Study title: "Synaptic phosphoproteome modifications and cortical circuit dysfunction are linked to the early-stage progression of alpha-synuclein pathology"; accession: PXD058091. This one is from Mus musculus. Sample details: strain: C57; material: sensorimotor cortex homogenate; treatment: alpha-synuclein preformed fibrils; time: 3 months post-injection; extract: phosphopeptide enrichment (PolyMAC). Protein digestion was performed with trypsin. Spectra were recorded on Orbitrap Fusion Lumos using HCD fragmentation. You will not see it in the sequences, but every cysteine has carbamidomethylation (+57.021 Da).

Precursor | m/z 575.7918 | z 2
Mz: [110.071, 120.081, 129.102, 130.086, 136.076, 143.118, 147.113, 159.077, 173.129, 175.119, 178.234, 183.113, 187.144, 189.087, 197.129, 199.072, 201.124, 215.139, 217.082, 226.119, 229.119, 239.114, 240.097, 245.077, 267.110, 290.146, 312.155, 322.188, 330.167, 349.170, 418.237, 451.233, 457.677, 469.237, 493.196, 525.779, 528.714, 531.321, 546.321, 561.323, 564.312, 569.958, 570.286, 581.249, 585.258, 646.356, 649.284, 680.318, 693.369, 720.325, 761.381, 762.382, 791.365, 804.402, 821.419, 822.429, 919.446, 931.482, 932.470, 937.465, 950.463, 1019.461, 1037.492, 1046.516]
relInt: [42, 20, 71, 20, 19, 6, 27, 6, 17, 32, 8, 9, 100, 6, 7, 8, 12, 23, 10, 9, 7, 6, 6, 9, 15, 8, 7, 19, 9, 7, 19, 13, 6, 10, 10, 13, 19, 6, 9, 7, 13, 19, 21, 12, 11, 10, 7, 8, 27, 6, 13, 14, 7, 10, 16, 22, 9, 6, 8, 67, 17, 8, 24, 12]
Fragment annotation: y1 175.119, y2 322.188, y3 451.233, y4 564.312, y5 693.369, y6 821.419, y7 950.463, y8 1037.492, b2 201.124, b3 330.167, y6-17 804.402, b2-18 183.113, b3-18 312.155, a2 173.129, immonium F 120.081
Candidate: LSEQELEFR 0.99
PTMs: none; Error: +2.1 ppm; Bond coverage: 8 of 8; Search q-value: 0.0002
Looks chimeric with: HEWQVNGLDDIKDR (3+, m/z 575.61): b2 267.110, y2 290.146, b4 581.249, y5 646.356, b5 680.318, y6 761.381, y8 931.482